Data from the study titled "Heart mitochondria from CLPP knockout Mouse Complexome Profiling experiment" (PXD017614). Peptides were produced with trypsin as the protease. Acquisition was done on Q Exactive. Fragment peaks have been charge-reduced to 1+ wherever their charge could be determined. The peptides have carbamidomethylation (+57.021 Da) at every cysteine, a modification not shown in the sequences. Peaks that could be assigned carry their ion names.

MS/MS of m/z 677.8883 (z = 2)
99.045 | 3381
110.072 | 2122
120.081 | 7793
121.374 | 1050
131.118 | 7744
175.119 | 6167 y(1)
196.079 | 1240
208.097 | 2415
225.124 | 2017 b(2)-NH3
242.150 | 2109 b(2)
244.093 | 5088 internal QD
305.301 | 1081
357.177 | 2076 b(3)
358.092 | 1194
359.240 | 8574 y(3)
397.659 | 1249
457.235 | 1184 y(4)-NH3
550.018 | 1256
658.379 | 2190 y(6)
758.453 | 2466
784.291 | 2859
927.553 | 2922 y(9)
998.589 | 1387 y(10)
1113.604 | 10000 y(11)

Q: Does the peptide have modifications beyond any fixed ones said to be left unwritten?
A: Modifications to report: none.

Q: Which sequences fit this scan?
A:
1) IQDAGLVLADALR	secure, 99%